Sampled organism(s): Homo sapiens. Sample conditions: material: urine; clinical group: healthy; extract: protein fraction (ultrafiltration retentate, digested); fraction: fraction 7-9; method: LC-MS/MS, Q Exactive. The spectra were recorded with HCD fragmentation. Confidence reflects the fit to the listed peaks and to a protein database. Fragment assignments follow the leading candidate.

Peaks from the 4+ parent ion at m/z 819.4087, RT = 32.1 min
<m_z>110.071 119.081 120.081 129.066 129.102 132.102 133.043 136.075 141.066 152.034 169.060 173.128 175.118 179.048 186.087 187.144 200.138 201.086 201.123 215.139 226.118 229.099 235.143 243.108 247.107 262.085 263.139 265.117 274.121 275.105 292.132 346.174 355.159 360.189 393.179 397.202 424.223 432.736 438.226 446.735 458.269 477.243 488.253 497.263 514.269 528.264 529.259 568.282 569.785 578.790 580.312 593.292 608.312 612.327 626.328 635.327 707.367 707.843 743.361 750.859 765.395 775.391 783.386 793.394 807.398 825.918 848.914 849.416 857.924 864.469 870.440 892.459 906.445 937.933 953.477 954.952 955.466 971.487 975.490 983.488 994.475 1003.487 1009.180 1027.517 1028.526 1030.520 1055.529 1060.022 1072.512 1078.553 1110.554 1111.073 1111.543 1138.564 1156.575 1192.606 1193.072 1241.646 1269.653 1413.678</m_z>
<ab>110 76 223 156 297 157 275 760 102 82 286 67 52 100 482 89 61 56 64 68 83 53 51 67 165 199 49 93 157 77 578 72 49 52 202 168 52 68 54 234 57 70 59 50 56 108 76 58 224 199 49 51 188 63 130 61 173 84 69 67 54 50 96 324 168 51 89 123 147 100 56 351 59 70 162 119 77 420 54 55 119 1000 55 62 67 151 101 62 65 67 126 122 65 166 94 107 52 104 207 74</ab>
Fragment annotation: y1 (132.10); Imm-C(cam) (133.04); Imm-Y (136.08); b2-NH3 (169.06); internal SL-CO (173.13); b2 (186.09); internal TL-CO (187.14); internal SL (201.12); internal TL (215.14); internal QP (226.12); internal VY-CO (235.14); internal NQ (243.11); internal YT-H2O (247.11); internal TC[Carbamidomethyl] (262.09); internal VY (263.14); internal YT (265.12); y2-H2O (274.12); y2 (292.13); internal EPQ (355.16); y3 (393.18); b7 2+ (397.20); b8-NH3 2+ (438.23); b8 2+ (446.74); y4-H2O (488.25); b9 2+ (528.26); b5 (568.28); b10-H2O 2+ (569.79); b10 2+ (578.79); y5 (593.29); internal PREPQ (608.31); b11-H2O 2+ (626.33); b11 2+ (635.33); a7 (765.40); b7-H2O (775.39); b7 (793.39); a8 (864.47); b8 (892.46); y15 2+ (906.45); y16 2+ (954.95); y17-CH4SO 2+ (971.49); y17-H2O 2+ (994.48); y17 2+ (1003.49); y26 3+ (1030.52); b9 (1055.53); y18 2+ (1060.02); y19-CH4SO 2+ (1078.55); y19 2+ (1110.55); b10-H2O (1138.56); b10 (1156.58); b11 (1269.65)
Plausible peptides:
#1 GQPREPQVYTLPPSREEM[Oxidation]TKNQVSLTC[Carbamidomethyl]L, probability 90%
Elemental formula: C139H228N40O47S2
Precursor error: -2.0 ppm
Intensity explained: 67%
Bond coverage: 13 of 27
Precursor neutral mass: 3273.606 Da
Residues whose order the peaks leave open: G1-Q2, P3-E5, P6-Q7, S14-V23, S24-L25